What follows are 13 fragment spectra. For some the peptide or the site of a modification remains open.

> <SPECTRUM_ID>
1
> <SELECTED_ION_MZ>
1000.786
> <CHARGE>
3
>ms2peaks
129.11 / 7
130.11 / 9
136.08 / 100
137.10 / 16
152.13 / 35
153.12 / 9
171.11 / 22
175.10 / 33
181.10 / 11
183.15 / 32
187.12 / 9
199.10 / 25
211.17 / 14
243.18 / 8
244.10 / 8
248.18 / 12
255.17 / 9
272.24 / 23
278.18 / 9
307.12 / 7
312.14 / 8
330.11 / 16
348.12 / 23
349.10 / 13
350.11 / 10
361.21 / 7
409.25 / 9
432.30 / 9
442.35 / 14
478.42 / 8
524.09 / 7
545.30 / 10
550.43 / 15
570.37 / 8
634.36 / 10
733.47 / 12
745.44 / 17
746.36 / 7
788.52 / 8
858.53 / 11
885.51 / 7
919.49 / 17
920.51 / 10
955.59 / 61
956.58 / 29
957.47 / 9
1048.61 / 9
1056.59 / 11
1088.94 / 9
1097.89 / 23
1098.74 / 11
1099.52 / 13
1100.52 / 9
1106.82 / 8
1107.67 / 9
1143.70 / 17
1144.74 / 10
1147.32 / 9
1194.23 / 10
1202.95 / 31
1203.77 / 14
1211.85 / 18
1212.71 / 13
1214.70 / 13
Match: not identified

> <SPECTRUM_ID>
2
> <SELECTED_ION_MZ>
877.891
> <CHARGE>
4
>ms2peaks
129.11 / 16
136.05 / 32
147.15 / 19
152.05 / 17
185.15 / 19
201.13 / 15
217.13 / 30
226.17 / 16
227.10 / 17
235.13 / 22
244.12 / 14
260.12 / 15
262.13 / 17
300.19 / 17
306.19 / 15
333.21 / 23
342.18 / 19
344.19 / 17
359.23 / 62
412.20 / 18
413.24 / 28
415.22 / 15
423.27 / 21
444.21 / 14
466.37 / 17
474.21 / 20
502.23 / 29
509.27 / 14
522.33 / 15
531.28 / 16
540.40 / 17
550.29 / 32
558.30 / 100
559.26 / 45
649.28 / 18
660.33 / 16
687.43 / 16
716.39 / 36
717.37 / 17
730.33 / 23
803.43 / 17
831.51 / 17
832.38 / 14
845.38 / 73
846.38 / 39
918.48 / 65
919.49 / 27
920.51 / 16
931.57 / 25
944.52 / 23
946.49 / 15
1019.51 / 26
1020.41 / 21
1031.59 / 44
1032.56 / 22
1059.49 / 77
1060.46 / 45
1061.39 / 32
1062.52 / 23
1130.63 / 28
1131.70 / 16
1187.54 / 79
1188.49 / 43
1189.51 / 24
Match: REESPMDVDQPS[Phospho]PSAQDTQSIVISDGTPQGEK [weak, 55%] or REESPMDVDQPSPSAQDTQS[Phospho]IVISDGTPQGEK [very weak, 15%] or REESPMDVDQPSPS[Phospho]AQDTQSIVISDGTPQGEK [very weak, 15%] or REESPMDVDQPSPSAQDT[Phospho]QSIVISDGTPQGEK [very weak, 10%]
Peak identities (first sequence): 129.11: a1+ or y1-H2O+; 147.15: y1+; 300.19: b5++; 333.21: y3+; 415.22: b3+; 423.27: b7++; 444.21: y4-NH3+; 502.23: b4+; 558.30: y5+; 559.26: y5+ 13C; 716.39: y7+; 717.37: y7+ 13C; 730.33: b6+; 831.51: y8+; 845.38: b7+; 846.38: b7+ 13C; 918.48: y9+; 919.49: y9+ 13C; 944.52: b8+; 1031.59: y10+; 1032.56: y10+ 13C; 1059.49: b9+; 1060.46: b9+ 13C; 1130.63: y11+; 1131.70: y11+ 13C; 1187.54: b10+; 1188.49: b10+ 13C

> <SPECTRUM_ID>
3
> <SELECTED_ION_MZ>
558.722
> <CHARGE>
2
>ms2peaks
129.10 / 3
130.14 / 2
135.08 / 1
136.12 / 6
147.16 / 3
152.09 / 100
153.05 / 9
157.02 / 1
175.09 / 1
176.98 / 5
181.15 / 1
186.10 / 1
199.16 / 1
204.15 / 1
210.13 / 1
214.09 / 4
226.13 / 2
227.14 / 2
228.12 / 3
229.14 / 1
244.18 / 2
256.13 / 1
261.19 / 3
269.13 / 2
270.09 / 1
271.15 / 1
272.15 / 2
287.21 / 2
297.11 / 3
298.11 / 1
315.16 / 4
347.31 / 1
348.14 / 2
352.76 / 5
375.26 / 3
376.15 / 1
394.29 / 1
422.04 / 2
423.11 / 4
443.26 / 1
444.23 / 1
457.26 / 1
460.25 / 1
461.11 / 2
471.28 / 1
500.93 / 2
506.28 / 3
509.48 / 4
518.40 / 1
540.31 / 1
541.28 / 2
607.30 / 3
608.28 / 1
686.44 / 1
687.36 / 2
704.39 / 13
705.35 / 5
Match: SSGT[Phospho]PTMNGGK [very strong, 98%]
PTMs: phosphorylation on T4; Backbone bonds with an ion: 5 of 10
Peak identities: 129.10: y1-H2O+; 214.09: b3-H2O+; 261.19: y3+; 315.16: b4-H3PO4+; 352.76: y7++; 375.26: y4+; 376.15: y4+ 13C; 506.28: y5+; 607.30: y6+; 608.28: y6+ 13C; 704.39: y7+; 705.35: y7+ 13C

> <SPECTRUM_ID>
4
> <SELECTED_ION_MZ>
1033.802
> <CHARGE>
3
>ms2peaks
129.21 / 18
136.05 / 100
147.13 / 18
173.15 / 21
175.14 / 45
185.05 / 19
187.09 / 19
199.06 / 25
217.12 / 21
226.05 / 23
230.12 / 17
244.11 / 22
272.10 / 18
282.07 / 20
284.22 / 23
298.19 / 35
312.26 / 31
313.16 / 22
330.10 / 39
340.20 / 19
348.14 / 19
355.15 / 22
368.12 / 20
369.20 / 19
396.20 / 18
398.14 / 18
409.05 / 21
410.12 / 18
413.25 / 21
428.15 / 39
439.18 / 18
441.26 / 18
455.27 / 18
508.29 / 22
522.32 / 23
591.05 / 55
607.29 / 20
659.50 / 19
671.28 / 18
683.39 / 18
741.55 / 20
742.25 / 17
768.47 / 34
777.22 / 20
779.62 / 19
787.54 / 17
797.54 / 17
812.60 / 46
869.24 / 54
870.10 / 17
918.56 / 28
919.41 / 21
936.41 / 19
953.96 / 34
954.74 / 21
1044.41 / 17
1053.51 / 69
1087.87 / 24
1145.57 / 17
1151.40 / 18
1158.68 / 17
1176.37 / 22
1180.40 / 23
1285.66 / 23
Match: none found

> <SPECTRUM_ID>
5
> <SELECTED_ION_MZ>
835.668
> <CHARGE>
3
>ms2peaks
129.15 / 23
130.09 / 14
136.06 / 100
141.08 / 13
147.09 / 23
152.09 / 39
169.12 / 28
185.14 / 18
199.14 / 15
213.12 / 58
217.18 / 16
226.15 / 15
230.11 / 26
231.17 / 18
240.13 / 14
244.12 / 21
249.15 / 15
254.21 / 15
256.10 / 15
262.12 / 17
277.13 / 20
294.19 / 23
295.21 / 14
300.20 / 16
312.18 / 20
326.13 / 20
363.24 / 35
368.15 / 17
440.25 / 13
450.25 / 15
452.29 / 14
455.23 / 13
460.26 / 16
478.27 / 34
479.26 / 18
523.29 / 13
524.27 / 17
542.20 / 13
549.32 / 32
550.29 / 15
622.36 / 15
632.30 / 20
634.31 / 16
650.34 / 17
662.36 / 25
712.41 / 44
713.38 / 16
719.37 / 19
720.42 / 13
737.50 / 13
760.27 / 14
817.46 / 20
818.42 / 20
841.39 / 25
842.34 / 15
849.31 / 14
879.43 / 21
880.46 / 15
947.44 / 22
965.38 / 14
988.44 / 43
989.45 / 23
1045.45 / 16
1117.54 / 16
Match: KDS[Phospho]EGYSESPDLEFEYADTDK [weak, 60%] or KDSEGYSES[Phospho]PDLEFEYADTDK [very weak, 25%] or KDSEGYS[Phospho]ESPDLEFEYADTDK [very weak, 15%]
Peak identities (first sequence): 129.15: y1-H2O+; 136.06: Imm-Y; 147.09: y1+; 226.15: b2-H2O+; 244.12: b2+; 262.12: y2+; 363.24: y3+; 460.26: y4-H2O+; 478.27: y4+; 549.32: y5+; 550.29: y5+ 13C; 662.36: b6-H3PO4+; 712.41: y6+; 713.38: y6+ 13C; 760.27: b6+; 841.39: y7+; 842.34: y7+ 13C; 965.38: b9-H3PO4+ or b17-H3PO4++; 988.44: y8+; 989.45: y8+ 13C; 1117.54: y9+

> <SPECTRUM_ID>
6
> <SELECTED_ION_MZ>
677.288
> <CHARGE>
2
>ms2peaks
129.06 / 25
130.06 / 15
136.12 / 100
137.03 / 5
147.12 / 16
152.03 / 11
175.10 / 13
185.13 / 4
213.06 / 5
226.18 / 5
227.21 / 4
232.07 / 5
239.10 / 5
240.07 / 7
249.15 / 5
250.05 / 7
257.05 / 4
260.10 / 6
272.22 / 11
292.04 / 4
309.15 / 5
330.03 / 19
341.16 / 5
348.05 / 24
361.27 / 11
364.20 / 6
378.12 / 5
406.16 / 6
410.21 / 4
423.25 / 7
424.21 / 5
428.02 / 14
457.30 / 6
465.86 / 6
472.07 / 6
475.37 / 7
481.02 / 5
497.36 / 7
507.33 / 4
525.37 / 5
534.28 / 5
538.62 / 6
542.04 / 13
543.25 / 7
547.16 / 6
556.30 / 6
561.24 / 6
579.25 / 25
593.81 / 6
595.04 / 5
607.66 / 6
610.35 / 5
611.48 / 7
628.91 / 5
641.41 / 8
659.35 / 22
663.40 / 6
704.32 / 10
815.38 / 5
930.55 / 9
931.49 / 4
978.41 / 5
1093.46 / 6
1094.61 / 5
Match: QQS[Phospho]PENDNTIK [very strong, 99%]
PTMs: phosphorylation on S3; Backbone bonds with an ion: 7 of 10
Peak identities: 129.06: y1-H2O+; 147.12: y1+; 239.10: b2-H2O+; 240.07: b2-NH3+; 257.05: b2+; 260.10: y2+; 361.27: y3+; 406.16: b3-H2O+; 423.25: b4-H3PO4+; 465.86: y8++; 475.37: y4+; 704.32: y6+; 815.38: y7-H2O+; 930.55: y8+; 931.49: y8+ 13C

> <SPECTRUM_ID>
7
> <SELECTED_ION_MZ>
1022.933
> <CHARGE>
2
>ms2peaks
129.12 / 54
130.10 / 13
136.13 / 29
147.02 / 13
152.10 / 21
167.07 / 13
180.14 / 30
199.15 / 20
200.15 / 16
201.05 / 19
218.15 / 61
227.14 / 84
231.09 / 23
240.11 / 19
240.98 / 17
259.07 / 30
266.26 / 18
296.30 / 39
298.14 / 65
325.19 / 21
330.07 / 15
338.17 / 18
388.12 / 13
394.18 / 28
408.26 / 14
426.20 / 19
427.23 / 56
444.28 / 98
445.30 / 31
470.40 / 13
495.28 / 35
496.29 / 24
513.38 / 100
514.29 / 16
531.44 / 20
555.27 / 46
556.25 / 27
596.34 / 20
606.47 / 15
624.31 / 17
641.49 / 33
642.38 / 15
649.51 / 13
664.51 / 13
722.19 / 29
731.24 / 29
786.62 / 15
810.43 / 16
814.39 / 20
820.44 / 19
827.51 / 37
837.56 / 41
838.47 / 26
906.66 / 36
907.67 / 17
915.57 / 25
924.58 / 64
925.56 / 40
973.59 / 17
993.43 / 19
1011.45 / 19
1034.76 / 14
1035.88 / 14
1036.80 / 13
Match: EEEPEAEKS[Phospho]PVKS[Phospho]PEAK at M+1 [very strong, 99%]
PTMs: phosphorylation on S9 and phosphorylation on S13; Backbone bonds with an ion: 6 of 16
Peak identities: 129.12: y1-H2O+; 147.02: y1+; 201.05: y2-NH3+; 218.15: y2+; 231.09: a2+; 259.07: b2+; 388.12: b3+; 426.20: y4-H2O+; 444.28: y4+; 445.30: y4+ 13C; 513.38: y5-H3PO4+; 514.29: y5-H3PO4+ 13C; 596.34: b5-H2O+; 641.49: y6-H3PO4+; 642.38: y6-H3PO4+ 13C; 814.39: b7+; 837.56: y8-H3PO4+; 973.59: prec-H3PO4++; 1011.45: b9-H3PO4+

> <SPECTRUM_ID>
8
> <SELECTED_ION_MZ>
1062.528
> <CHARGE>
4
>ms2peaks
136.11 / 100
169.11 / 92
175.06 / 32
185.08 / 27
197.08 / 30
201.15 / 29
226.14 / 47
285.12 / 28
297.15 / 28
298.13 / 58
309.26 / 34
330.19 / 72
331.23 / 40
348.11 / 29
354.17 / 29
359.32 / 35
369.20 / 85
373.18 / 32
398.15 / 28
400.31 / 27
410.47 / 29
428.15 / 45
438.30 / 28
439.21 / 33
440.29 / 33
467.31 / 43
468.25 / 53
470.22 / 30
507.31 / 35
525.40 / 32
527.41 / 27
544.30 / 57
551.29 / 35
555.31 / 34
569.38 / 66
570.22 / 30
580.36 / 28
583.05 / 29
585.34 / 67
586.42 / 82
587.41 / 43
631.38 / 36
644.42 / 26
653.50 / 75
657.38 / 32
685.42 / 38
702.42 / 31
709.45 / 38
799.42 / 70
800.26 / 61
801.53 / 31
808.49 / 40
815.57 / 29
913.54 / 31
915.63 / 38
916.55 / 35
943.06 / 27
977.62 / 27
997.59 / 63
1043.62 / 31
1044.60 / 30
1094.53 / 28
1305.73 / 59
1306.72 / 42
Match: no peptide assigned

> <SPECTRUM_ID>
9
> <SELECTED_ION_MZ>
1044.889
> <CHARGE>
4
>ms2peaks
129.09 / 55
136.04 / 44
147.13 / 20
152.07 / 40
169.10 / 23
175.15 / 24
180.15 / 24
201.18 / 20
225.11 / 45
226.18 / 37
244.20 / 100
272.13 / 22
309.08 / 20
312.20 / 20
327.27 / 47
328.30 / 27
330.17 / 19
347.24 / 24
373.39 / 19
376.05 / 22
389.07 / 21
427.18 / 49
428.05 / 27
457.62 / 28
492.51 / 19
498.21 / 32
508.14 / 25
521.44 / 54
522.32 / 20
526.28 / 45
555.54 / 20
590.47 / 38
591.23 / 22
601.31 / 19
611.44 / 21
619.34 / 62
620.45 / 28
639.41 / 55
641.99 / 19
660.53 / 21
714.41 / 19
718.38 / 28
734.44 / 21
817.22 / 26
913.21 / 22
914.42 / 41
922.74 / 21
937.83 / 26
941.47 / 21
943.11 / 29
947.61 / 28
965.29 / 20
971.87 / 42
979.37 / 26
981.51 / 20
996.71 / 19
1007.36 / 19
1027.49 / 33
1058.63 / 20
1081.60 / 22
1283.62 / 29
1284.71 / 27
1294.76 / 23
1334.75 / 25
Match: no confident match

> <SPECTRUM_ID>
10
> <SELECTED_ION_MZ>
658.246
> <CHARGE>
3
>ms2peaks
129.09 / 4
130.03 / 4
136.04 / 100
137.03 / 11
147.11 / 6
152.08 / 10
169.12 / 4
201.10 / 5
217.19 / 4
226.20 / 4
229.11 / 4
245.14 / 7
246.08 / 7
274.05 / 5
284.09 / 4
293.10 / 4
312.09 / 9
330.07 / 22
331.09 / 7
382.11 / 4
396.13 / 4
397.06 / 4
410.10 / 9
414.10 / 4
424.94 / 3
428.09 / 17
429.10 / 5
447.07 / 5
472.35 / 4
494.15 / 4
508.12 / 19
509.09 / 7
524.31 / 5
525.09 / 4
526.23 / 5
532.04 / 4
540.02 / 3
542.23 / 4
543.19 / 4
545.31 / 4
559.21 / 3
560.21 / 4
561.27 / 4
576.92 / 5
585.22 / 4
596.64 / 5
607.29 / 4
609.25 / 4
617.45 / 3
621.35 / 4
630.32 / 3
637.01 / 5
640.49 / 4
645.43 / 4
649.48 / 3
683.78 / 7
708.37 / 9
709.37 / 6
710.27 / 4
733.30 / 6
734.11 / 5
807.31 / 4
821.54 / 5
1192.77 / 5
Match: unassigned

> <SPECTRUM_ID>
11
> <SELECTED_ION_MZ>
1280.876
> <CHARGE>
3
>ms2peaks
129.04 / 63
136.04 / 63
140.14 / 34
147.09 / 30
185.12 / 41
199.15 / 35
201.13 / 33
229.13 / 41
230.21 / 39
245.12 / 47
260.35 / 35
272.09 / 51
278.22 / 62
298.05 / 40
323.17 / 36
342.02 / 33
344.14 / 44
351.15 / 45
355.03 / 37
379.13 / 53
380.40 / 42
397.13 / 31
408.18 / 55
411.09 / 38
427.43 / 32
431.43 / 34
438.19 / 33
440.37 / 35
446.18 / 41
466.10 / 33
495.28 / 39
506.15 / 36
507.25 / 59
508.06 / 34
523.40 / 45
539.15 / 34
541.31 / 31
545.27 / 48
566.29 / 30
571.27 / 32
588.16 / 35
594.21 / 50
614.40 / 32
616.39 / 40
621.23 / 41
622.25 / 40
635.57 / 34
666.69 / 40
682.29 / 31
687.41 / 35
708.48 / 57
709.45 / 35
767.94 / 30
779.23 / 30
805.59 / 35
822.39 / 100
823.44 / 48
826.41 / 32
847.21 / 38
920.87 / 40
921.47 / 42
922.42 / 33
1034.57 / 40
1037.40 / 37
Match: no confident match

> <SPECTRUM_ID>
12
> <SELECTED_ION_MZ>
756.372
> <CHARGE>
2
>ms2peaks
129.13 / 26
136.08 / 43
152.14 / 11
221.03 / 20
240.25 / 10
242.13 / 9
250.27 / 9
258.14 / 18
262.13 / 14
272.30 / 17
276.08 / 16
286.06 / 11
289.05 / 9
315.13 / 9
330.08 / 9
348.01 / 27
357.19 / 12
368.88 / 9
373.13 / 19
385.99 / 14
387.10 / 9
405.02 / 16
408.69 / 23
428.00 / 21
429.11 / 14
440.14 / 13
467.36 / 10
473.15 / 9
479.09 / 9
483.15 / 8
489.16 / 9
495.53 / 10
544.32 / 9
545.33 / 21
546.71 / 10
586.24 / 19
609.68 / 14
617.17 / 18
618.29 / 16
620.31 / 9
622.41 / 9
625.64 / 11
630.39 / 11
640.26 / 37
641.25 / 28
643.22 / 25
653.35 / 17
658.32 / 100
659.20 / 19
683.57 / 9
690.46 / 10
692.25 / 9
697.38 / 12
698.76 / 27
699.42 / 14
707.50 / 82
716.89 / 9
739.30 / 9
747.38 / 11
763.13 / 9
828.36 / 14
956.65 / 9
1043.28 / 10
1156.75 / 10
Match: QEISSIVRWAS[Phospho]R [moderate, 75%] or QEISS[Phospho]IVRWASR [very weak, 15%] or QEIS[Phospho]SIVRWASR [very weak, 5%]
Peak identities (first sequence): 240.25: b2-H2O+; 258.14: b2+; 315.13: y3-H3PO4+; 428.00: y6++; 440.14: b4-H2O+; 545.33: b5+; 640.26: b6-H2O+; 658.32: b6+; 659.20: b6+ 13C; 707.50: prec-H3PO4++; 747.38: prec-H2O++; 956.65: y8-H3PO4+; 1156.75: y10-H3PO4+

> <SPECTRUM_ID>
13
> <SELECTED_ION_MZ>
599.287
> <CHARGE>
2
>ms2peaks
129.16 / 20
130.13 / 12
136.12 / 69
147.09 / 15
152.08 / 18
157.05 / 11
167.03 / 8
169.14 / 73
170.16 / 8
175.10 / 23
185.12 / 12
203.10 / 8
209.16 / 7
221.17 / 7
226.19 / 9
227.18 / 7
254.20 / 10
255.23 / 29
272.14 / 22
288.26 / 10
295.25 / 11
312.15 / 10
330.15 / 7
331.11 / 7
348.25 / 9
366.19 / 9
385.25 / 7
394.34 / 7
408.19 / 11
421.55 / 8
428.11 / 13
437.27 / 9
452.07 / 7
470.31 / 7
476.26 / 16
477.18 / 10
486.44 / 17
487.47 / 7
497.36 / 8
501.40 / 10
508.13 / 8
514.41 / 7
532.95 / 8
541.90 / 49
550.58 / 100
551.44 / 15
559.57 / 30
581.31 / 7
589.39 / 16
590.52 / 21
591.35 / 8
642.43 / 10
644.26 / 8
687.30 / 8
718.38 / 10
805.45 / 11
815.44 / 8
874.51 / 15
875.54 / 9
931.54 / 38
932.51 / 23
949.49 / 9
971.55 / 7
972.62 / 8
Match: no reliable match

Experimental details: The sample was sourced from Mus musculus. Instrument for these spectra: Orbitrap Fusion Lumos. Fragment tolerance: 0.5 m/z.